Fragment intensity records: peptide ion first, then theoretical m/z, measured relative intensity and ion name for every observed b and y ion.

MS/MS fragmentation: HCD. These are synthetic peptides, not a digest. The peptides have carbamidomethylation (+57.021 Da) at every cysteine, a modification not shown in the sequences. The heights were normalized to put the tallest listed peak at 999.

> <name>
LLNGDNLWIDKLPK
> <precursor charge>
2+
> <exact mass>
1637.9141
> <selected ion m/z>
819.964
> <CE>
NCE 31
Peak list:
1412.753	250 [y12]
1395.763	260 [b12]
1298.710	170 [y11]
1282.679	70 [b11]
1241.689	50 [y10]
1154.584	30 [b10]
1126.662	150 [y9]
1039.557	30 [b9]
1012.619	100 [y8]
926.473	60 [b8]
899.535	340 [y7]
763.422	250 [y13++]
740.394	90 [b7]
713.456	200 [y6]
706.880	490 [y12++]
649.859	100 [y11++]
627.310	50 [b6]
621.348	30 [y10++]
600.372	200 [y5]
563.835	40 [y9++]
513.267	80 [b5]
485.345	220 [y4]
398.240	20 [b4]
357.250	150 [y3]
341.218	80 [b3]
244.166	999 [y2]
227.175	280 [b2]
147.113	100 [y1]

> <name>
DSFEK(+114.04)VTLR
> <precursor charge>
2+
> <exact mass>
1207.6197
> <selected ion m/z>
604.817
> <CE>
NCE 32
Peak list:
1006.568	320 [y7]
859.500	899 [y6]
820.384	40 [b6]
730.457	999 [y5]
721.315	90 [b5]
547.304	100 [y8++]
503.788	480 [y7++]
488.319	959 [y4]
479.177	80 [b4]
430.253	80 [y6++]
389.251	729 [y3]
365.732	100 [y5++]
350.135	90 [b3]
288.203	310 [y2]
203.066	130 [b2]
175.119	300 [y1]

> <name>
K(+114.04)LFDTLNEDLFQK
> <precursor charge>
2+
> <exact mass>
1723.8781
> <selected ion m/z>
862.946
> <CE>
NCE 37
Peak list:
1482.747	150 [y12]
1369.663	649 [y11]
1303.653	40 [b10]
1222.595	290 [y10]
1190.569	170 [b9]
1107.568	380 [y9]
1075.542	60 [b8]
1006.520	230 [y8]
946.499	70 [b7]
893.436	490 [y7]
832.456	180 [b6]
779.393	280 [y6]
719.372	130 [b5]
650.351	509 [y5]
618.325	160 [b4]
535.324	649 [y4]
503.298	639 [b3]
422.240	999 [y3]
356.229	559 [b2]
275.171	430 [y2]
147.113	310 [y1]

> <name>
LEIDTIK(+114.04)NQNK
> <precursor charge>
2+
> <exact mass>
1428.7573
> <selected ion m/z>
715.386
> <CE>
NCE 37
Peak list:
1316.680	30 [y10]
1074.554	300 [y8]
959.527	210 [y7]
858.479	160 [y6]
745.395	500 [y5]
685.377	30 [b6]
572.293	80 [b5]
503.257	420 [y4]
471.245	40 [b4]
429.743	30 [y6++]
389.214	70 [y3]
356.218	50 [b3]
261.156	180 [y2]
243.134	999 [b2]
147.113	100 [y1]

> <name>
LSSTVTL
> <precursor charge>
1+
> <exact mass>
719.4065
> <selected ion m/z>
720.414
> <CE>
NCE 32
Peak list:
589.319	190 [b6]
488.271	206 [b5]
389.203	476 [b4]
288.155	222 [b3]
233.150	571 [y2]
201.123	999 [b2]